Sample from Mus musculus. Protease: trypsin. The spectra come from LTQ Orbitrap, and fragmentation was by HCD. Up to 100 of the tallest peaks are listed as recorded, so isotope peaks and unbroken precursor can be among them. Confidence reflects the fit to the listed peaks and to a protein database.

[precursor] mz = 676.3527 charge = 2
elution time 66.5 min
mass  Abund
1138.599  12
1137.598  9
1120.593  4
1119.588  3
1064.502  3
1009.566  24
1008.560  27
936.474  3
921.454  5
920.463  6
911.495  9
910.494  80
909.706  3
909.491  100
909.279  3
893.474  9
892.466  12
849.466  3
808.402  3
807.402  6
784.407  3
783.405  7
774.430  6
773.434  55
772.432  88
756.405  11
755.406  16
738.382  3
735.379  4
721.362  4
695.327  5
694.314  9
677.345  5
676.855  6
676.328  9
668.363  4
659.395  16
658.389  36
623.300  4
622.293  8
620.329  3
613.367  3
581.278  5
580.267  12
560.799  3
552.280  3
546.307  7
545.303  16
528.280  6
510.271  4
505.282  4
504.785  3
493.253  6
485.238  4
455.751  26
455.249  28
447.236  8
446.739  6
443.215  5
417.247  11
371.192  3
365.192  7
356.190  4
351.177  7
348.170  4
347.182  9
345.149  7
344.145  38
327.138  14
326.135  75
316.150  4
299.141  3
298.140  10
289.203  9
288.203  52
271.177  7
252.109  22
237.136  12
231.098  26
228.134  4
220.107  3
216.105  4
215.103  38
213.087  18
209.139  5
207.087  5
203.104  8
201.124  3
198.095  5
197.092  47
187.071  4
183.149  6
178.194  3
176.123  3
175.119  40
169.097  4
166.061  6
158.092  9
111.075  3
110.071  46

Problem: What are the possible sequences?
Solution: [Acetyl]-ATEVHNLQELR - 0.99

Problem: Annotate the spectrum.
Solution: H immonium (110.071), H immonium isotope (111.075), y1-NH3 (158.092), y1 (175.119), y1 isotope (176.123), b2-H2O (197.092), b2-H2O isotope (198.095), int. TE-CO (203.104), int. VH-CO (209.139), int. TE-H2O (213.087), b2 (215.103), b2 isotope (216.105), int. NL (228.134), int. TE (231.098), int. VH (237.136), int. HN (252.109), y2-NH3 (271.177), y2 (288.203), y2 isotope (289.203), a3 (316.150), b3-H2O (326.135), b3-H2O isotope (327.138), b3 (344.145), b3 isotope (345.149), int. VHN (351.177), int. NLQ (356.190), int. HNL (365.192), int. LQE (371.192), y3 (417.247), b4 (443.215), y7-NH3 2+ (446.739), y7 2+ (455.249), y7 2+ isotope (455.751), int. NLQE (485.238), int. HNLQ (493.253), y8 2+ (504.785), y8 2+ isotope (505.282), y4-NH3 (528.280), y4 (545.303), y4 isotope (546.307), y5 (658.389), y5 isotope (659.395), b6 (694.314), y6-NH3 (755.406), y6-NH3 isotope (756.405), y6 (772.432), y6 isotope (773.434), b7 (807.402), b7 isotope (808.402), y7-NH3 (892.466), y7-NH3 isotope (893.474), y7 (909.491), y7 isotope (910.494), y7 2nd isotope (911.495), y8 (1008.560), y8 isotope (1009.566), b9 (1064.502), y9-H2O (1119.588), y9-H2O isotope (1120.593), y9 (1137.598), y9 isotope (1138.599)

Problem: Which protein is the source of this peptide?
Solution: Golgin subfamily A member 7B (GOLGA7B, Q9D428), residues 2 to 12.

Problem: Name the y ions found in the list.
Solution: y1, y2, y3, y4, y5, y6, y7, y8 and y9.

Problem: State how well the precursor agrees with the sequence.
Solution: From the calculated m/z, 676.3519, an error of +1.2 ppm follows.